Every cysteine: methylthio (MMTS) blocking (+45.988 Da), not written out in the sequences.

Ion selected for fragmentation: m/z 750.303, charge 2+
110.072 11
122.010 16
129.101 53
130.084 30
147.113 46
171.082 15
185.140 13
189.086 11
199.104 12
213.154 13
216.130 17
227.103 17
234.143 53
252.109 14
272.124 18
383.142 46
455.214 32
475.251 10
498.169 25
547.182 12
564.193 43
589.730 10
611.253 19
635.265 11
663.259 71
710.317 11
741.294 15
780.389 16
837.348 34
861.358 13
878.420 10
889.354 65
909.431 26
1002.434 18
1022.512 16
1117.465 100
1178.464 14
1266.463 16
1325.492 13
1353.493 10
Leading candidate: CREEVPELDCSK
Confidence in the match: high, 99%
Alternative assignments: none in contention
PTMs: only the fixed ones | Elemental formula: C58H98N16O22S4 | Theoretical neutral mass: 1498.5924 Da | Backbone bonds with an ion: 7 of 11 | Taxon: Gallus gallus | Observed mass: 1498.591 Da | Order taken from the database: C1-E4, P6-E7
Labelled peaks: 1117.465 [b9]; 663.259 [b5]; 889.354 [b7]; 234.143 [y2]; 129.101 [y1-H2O]; 147.113 [y1]; 383.142 [y3]; 564.193 [b4]; 837.348 [y7]; 455.214 [int EEVP]; 498.169 [y4]; 611.253 [y5]; 1002.434 [b8]; 227.103 [int PE]; 1266.463 [b10]; 122.010 [a1]; 741.294 [prec-H2O++]; 1325.492 [a11]; 861.358 [a7]; 635.265 [a5]; 1353.493 [b11]

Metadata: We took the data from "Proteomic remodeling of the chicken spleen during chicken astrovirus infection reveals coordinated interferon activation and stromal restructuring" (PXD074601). The sample analysed here came from Gallus gallus. The protease here was trypsin. Acquisition was done on Q Exactive.